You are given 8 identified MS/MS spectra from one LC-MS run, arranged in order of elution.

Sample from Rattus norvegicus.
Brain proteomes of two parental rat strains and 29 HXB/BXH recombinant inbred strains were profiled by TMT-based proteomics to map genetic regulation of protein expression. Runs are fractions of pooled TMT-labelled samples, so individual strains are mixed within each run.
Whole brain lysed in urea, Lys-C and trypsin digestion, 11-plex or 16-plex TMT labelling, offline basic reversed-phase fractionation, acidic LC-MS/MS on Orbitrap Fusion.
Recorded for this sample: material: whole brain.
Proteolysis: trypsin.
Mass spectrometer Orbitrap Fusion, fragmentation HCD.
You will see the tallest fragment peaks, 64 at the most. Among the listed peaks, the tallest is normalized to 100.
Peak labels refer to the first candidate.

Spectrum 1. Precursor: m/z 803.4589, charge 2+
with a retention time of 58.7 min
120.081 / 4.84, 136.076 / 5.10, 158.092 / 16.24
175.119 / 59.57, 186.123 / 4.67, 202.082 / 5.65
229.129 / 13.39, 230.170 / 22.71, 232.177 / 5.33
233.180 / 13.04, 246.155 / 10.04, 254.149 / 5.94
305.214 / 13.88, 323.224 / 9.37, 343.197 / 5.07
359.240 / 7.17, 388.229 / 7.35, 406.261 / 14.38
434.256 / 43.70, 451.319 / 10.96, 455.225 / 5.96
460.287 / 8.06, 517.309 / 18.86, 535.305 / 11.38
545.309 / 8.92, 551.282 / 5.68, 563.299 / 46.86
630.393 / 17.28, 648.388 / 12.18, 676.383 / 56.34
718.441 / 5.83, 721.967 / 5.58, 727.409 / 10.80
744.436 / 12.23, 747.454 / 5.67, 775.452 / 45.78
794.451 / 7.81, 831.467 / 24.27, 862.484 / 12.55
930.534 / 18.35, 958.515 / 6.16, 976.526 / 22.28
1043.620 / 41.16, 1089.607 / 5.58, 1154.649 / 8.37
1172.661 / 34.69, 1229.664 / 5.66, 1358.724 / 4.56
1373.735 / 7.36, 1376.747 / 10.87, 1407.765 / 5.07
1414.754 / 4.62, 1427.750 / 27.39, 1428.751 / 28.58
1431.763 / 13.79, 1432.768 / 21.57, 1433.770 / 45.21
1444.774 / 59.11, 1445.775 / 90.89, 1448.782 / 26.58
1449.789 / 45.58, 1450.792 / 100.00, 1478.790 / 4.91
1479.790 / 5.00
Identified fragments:
175.119,y1
246.155,y2
359.240,y3
460.287,y4
517.309,y5
630.393,y6
744.436,y7
831.467,y8
930.534,y9
1043.620,y10
1172.661,y11
434.256,b1
563.299,b2
676.383,b3
775.452,b4
862.484,b5
976.526,b6
1089.607,b7
158.092,y1-17
229.129,y2-17
727.409,y7-17
1154.649,y11-18
958.515,b6-18
1229.664,b9-18
406.261,a1
535.305,a2
648.388,a3
747.454,a4
794.451,parent-18(2+)
202.082,internal-SN
343.197,internal-GTIA
305.214,cleaved tag
Best match: (tmtpro)-EELVSNLGTIAR
P(correct): 99%
Modified residues: a TMTpro tag on the N-terminus; Chemical formula: C63[13C]7H121N17[15N]2O23; Calculated monoisotopic mass: 1604.9058 Da; Precursor mass error: -1.6 ppm; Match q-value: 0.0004

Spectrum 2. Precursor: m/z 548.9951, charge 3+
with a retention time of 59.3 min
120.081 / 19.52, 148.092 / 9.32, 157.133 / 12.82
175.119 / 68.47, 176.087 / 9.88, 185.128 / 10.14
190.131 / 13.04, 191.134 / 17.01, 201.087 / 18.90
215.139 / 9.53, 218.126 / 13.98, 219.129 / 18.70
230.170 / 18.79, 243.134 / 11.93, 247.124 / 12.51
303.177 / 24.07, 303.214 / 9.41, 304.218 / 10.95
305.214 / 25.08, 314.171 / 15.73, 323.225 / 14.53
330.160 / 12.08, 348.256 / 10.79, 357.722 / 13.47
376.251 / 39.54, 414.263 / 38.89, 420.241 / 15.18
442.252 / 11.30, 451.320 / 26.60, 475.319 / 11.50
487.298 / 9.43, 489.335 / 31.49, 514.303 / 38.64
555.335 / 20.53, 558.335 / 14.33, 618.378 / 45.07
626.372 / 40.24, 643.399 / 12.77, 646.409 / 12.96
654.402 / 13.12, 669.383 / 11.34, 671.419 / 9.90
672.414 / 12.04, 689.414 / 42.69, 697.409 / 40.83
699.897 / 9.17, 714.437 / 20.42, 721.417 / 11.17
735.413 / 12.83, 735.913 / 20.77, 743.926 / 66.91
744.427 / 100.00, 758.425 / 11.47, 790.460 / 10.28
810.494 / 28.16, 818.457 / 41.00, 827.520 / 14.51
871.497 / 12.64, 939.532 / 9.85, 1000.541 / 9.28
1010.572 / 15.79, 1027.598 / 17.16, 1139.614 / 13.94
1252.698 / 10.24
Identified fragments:
175.119,y1
303.177,y2
643.399,y5
714.437,y6
357.722,y6(2+)
827.520,y7
414.263,y7(2+)
1027.598,y9
514.303,y9(2+)
376.251,b1
489.335,b2
618.378,b3
689.414,b4
818.457,b5
442.252,y3-17
555.335,y4-17
626.372,y5-17
697.409,y6-17
810.494,y7-17
939.532,y8-17
1010.572,y9-17
1139.614,y10-17
1252.698,y11-17
348.256,a1
790.460,a5
157.133,internal-LA-28
185.128,internal-LA
201.087,internal-EA
215.139,internal-LE-28
243.134,internal-LE
314.171,internal-LEA
305.214,cleaved tag
Best match: (tmtpro)-ALEAELAALRQR
P(correct): 99%
Modified residues: a TMTpro tag on the N-terminus; Chemical formula: C65[13C]7H126N20[15N]2O21; Calculated monoisotopic mass: 1643.9643 Da; Precursor mass error: -0.5 ppm; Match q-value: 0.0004

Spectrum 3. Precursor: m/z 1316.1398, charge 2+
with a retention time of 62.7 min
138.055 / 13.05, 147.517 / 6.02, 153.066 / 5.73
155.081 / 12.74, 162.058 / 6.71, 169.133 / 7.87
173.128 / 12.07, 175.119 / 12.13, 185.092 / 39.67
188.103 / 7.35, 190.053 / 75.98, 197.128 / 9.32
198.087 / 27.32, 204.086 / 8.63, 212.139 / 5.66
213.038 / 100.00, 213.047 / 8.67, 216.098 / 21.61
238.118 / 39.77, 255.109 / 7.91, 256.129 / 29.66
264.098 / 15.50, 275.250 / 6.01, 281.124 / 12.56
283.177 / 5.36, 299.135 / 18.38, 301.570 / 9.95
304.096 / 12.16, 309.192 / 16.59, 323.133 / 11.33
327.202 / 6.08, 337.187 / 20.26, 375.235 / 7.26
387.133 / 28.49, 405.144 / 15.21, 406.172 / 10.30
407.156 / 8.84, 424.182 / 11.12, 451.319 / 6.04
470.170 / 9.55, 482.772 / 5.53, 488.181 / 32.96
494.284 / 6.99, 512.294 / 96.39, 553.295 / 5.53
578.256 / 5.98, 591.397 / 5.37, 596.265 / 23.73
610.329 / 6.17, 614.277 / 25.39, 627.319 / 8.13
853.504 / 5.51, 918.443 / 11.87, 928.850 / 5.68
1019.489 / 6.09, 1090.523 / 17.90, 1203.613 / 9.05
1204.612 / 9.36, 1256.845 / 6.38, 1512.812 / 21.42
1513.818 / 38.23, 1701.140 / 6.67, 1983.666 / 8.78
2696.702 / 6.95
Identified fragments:
175.119,y1
375.235,y3
512.294,y4
627.319,y5
918.443,y8
1019.489,y9
1090.523,y10
1203.613,y11
1512.812,y14
190.053,b1
304.096,b2
405.144,b3
494.284,y4-18
387.133,b3-18
488.181,b4-18
596.265,b6-64
162.058,a1
238.118,internal-TPG-18
256.129,internal-TPG
407.156,internal-AGYD
1204.612,y11 M+1
1513.818,y14 M+1
Best match: (ac)-M(ox)NTTPGTVGSDPVILATAGYDHTVR
P(correct): 99%
Modified residues: acetylation on the N-terminus and oxidation on M1; Chemical formula: C112H179N31O40S; Calculated monoisotopic mass: 2630.2646 Da; Precursor mass error: +0.2 ppm; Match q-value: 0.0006

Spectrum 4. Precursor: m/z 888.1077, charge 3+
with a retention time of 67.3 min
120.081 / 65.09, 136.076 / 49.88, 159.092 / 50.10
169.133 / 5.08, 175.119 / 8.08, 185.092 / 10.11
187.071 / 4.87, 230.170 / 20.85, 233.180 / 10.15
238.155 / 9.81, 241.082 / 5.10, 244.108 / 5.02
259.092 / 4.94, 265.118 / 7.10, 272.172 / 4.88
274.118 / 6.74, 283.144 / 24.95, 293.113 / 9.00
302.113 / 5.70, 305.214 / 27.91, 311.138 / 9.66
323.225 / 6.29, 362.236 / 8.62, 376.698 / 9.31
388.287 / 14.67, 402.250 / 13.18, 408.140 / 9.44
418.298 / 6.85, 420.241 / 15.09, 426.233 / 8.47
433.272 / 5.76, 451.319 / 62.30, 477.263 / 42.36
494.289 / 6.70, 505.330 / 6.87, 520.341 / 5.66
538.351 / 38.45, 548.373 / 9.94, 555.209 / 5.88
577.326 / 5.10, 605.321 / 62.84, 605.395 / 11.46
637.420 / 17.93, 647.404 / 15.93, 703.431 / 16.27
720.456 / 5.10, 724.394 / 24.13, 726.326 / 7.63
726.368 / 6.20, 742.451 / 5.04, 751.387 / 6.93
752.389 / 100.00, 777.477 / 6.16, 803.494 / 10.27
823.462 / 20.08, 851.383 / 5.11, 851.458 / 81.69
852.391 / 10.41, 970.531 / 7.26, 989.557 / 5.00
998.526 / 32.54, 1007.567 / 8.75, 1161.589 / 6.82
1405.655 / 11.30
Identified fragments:
451.319,y1
538.351,y2
637.420,y3
362.236,b1
477.263,b2
605.321,b3
752.389,b4
851.458,b5
998.526,b6
1161.589,b7
1405.655,b9
520.341,y2-18
720.456,y4-64
1007.567,y7-64
577.326,a3
724.394,a4
823.462,a5
970.531,a6
187.071,internal-GE
244.108,internal-WG
265.118,internal-YE-28
274.118,internal-DW-28
283.144,internal-FY-28
293.113,internal-YE
302.113,internal-DW
311.138,internal-FY
408.140,internal-YED
555.209,internal-FYED
120.081,imm. F
136.076,imm. Y
159.092,imm. W
305.214,cleaved tag
Best match: (tmtpro)-GDQFVFYEDWGETM(ox)VSK(tmtpro)
P(correct): 99%
Modified residues: a TMTpro tag on the N-terminus, oxidation on M14 and a TMTpro tag on K17; Chemical formula: C109[13C]14H178N22[15N]4O37S; Calculated monoisotopic mass: 2661.2918 Da; Precursor mass error: +3.6 ppm; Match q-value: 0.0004

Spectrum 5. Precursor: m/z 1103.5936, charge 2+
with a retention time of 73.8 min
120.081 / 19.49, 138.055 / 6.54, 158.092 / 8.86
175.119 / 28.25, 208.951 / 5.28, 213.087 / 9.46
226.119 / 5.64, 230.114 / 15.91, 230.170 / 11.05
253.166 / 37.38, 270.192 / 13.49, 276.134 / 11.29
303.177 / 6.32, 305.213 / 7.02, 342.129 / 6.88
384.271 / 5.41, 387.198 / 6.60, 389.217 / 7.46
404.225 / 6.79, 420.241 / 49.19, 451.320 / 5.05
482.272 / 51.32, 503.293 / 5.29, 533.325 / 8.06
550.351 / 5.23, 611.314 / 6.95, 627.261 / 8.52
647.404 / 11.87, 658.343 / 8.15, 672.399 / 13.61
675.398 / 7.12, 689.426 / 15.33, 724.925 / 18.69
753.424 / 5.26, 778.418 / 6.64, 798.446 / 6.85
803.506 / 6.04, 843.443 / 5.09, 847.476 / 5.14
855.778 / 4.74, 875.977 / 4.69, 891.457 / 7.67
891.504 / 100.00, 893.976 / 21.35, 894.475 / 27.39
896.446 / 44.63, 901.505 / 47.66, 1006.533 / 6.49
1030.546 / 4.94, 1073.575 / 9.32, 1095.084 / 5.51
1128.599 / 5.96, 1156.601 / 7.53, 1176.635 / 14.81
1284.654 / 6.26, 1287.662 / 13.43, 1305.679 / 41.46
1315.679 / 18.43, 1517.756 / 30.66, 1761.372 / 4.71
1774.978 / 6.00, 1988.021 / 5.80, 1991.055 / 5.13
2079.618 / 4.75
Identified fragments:
175.119,y1
303.177,y2
404.225,y3
503.293,y4
778.418,y6
891.504,y7
1006.533,y8
1176.635,y10
1305.679,y11
1517.756,y13
893.976,y15(2+)
420.241,b1
533.325,b2
689.426,b3
901.505,b5
1030.546,b6
1315.679,b9
658.343,b9(2+)
158.092,y1-17
387.198,y3-17
1287.662,y11-18
672.399,b3-17
843.443,b12-18(2+)
1095.084,parent-17(2+)
213.087,internal-PD
230.114,internal-TQ
270.192,internal-LR
276.134,internal-FQ
342.129,internal-PDE
389.217,internal-LFQ
482.272,internal-LRPD
627.261,internal-PDEVAD
120.081,imm. F
305.213,cleaved tag
894.475,y15(2+) M+1
Best match: (tmtpro)-DLRPDEVADLFQVTQR
P(correct): 99%
Modified residues: a TMTpro tag on the N-terminus; Chemical formula: C90[13C]7H157N25[15N]2O31; Calculated monoisotopic mass: 2205.1714 Da; Precursor mass error: +0.5 ppm; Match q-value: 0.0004

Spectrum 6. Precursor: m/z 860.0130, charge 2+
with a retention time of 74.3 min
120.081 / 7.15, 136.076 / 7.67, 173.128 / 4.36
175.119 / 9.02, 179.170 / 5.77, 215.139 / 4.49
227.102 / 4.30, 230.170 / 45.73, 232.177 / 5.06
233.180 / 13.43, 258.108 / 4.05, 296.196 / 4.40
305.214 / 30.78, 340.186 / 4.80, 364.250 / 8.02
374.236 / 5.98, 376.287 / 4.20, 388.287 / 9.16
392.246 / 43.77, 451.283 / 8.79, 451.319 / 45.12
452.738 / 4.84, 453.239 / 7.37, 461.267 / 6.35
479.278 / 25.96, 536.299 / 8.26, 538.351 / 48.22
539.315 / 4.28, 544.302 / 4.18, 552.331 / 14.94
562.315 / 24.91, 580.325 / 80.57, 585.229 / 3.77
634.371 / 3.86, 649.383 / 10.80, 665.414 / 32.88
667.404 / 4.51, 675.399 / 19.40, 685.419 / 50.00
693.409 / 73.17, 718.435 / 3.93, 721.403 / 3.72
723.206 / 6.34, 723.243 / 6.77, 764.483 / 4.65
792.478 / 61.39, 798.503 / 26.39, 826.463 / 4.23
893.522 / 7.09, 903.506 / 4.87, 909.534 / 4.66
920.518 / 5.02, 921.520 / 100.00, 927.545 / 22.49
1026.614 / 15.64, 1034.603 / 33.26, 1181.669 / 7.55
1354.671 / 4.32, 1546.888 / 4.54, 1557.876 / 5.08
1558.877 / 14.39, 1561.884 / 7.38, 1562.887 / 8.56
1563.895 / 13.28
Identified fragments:
451.319,y1
538.351,y2
685.419,y3
798.503,y4
927.545,y5
1026.614,y6
392.246,b1
479.278,b2
580.325,b3
693.409,b4
792.478,b5
921.520,b6
1034.603,b7
1181.669,b8
667.404,y3-18
909.534,y5-18
461.267,b2-18
562.315,b3-18
675.399,b4-18
903.506,b6-18
364.250,a1
451.283,a2
552.331,a3
665.414,a4
764.483,a5
893.522,a6
215.139,internal-TI
120.081,imm. F
305.214,cleaved tag
Best match: (tmtpro)-SSTIVEIFSK(tmtpro)
P(correct): 99%
Modified residues: a TMTpro tag on the N-terminus and a TMTpro tag on K10; Chemical formula: C66[13C]14H133N13[15N]4O23; Calculated monoisotopic mass: 1718.0111 Da; Precursor mass error: +0.2 ppm; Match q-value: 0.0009

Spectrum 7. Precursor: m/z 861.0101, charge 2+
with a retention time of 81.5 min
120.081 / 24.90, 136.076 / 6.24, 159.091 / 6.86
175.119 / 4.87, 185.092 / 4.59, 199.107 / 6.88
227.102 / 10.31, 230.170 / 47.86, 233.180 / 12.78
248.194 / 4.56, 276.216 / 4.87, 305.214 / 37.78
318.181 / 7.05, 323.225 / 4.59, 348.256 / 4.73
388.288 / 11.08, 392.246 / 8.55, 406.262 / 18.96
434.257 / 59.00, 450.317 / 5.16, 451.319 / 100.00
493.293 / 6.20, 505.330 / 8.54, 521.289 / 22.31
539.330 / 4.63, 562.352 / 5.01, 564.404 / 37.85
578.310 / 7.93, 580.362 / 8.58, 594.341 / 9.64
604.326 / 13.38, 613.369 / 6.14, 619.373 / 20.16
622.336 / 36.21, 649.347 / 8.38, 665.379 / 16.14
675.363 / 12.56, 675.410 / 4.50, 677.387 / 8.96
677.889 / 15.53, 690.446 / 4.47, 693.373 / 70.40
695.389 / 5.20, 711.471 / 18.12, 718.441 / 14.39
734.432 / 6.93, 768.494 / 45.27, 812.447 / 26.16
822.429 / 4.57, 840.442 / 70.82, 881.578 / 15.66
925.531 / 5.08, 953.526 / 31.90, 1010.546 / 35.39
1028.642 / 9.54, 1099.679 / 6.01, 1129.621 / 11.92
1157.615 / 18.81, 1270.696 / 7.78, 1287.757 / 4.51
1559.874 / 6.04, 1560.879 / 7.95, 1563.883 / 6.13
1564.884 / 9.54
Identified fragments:
451.319,y1
564.404,y2
711.471,y3
768.494,y4
881.578,y5
1028.642,y6
1099.679,y7
1287.757,y9
434.257,b1
521.289,b2
622.336,b3
693.373,b4
840.442,b5
953.526,b6
1010.546,b7
1157.615,b8
1270.696,b9
604.326,b3-18
675.363,b4-18
822.429,b5-18
406.262,a1
493.293,a2
594.341,a3
665.379,a4
812.447,a5
925.531,a6
1129.621,a8
318.181,internal-FLG
120.081,imm. F
305.214,cleaved tag
Best match: (tmtpro)-ESTAFLGFLK(tmtpro)
P(correct): 99%
Modified residues: a TMTpro tag on the N-terminus and a TMTpro tag on K10; Chemical formula: C69[13C]14H131N13[15N]4O21; Calculated monoisotopic mass: 1720.0057 Da; Precursor mass error: -0.0 ppm; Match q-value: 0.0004

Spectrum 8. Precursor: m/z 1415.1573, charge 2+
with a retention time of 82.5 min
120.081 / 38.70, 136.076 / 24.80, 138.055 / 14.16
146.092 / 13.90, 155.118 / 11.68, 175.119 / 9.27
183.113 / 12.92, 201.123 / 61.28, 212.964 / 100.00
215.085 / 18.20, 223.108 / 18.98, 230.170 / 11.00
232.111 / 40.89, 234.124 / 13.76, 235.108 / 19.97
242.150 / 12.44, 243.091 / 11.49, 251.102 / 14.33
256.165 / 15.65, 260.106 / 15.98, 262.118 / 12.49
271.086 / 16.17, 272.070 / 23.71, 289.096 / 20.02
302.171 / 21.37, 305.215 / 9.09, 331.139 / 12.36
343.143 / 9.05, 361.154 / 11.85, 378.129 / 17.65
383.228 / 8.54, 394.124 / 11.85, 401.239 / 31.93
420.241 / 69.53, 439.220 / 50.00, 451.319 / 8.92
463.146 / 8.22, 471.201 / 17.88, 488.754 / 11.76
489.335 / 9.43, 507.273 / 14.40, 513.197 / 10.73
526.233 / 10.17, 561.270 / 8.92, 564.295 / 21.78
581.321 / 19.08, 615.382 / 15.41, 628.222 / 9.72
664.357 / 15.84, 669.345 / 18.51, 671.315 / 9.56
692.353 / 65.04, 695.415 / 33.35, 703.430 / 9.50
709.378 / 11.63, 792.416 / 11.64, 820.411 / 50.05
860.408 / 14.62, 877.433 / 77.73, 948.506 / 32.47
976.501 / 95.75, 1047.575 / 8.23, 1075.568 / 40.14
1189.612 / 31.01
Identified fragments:
420.241,b1
507.273,b2
564.295,b3
692.353,b4
820.411,b5
877.433,b6
976.501,b7
1075.568,b8
1189.612,b9
201.123,y2-18
302.171,y3-64
401.239,y4-64
561.270,y5-64
860.408,b6-17
664.357,a4
792.416,a5
948.506,a7
1047.575,a8
223.108,internal-SY-28
232.111,internal-C(cam)V-28
234.124,internal-NF-28
235.108,internal-FS
242.150,internal-IQ
251.102,internal-SY
256.165,internal-GVV
260.106,internal-C(cam)V
262.118,internal-NF
289.096,internal-QC(cam)
378.129,internal-DDF
394.124,internal-YDD
513.197,internal-FSYD
120.081,imm. F
136.076,imm. Y
305.215,cleaved tag
Best match: (tmtpro)-DSGQQGVVNFSYDDFIQC(cam)VM(ox)TV
P(correct): 90%
Modified residues: a TMTpro tag on the N-terminus, carbamidomethylation on C18 and oxidation on M20; Chemical formula: C116[13C]7H186N28[15N]2O42S2; Calculated monoisotopic mass: 2828.2958 Da; Precursor mass error: +1.5 ppm; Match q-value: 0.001